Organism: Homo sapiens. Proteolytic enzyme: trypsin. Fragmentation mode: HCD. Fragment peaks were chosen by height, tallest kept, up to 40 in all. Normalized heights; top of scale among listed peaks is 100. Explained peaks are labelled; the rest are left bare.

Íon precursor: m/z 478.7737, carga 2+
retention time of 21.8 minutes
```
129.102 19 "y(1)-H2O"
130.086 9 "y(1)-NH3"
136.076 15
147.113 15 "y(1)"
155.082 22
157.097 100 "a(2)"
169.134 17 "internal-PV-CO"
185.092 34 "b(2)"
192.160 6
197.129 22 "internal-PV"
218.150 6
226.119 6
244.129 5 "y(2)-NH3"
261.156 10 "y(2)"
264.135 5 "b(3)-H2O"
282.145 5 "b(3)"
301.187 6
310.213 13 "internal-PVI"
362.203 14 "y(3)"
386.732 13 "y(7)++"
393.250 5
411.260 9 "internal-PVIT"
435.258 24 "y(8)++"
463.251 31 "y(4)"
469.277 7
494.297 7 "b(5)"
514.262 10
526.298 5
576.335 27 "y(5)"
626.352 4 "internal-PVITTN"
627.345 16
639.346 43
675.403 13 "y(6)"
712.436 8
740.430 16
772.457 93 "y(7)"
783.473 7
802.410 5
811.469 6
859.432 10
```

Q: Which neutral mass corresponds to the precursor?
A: 955.533 Da, obtained as 2 × (m/z − 1.00728).

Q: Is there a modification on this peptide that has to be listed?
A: No.

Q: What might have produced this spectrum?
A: SPPVITTNK - firm, 99%

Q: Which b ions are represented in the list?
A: b2, b3 and b5.

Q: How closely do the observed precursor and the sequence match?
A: -1.0 ppm, based on a calculated m/z of 478.7742.